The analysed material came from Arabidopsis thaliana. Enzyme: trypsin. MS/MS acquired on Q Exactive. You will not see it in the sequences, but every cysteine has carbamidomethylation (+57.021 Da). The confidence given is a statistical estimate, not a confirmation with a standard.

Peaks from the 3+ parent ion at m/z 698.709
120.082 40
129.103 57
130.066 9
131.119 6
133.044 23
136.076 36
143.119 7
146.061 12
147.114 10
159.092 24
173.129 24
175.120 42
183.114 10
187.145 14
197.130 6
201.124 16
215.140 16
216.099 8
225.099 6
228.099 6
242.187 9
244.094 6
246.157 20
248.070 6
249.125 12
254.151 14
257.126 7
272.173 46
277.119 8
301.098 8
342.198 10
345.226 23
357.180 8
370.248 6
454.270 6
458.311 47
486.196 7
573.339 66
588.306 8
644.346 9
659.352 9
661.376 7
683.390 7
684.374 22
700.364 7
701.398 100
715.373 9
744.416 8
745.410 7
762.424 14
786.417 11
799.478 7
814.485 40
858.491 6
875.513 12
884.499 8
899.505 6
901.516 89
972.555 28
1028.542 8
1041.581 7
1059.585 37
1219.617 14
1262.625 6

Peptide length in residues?
Residue count: 18.

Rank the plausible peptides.
LKQQYTLCSASLQDIVAR
Certainty: very strong, 99%
Other possibilities: none found

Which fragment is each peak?
y1: 175.120
y2: 246.157
y3: 345.226
y4: 458.311
y5: 573.339
y6: 701.398
y7: 814.485
y8: 901.516
y9: 972.555
y10: 1059.585
y11: 1219.617
b2: 242.187
b3: 370.248
b5: 661.376
b6: 762.424
b7: 875.513
y6-H2O: 683.390
y6-NH3: 684.374
y6-H2O++: 342.198
y8-NH3: 884.499
y10-H2O: 1041.581
b5-NH3: 644.346
b6-H2O: 744.416
b10-H2O++: 588.306
b11-H2O: 1262.625
internal SL-CO: 173.129
internal SL-H2O: 183.114
internal TL-CO: 187.145
internal TL-H2O: 197.130
internal SL: 201.124
internal TL: 215.140
internal QD-CO: 216.099
internal QD: 244.094
internal CS: 248.070
internal QQ: 257.126
internal LQD: 357.180
imm(C(cam)): 133.044
imm(Y): 136.076

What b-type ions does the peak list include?
b2, b3, b5, b6 and b7.

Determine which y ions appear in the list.
y1, y2, y3, y4, y5, y6, y7, y8, y9, y10 and y11.

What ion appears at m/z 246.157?
At m/z 246.157 the ion is y2, which denotes the last 2 residues (AR), charge 1+.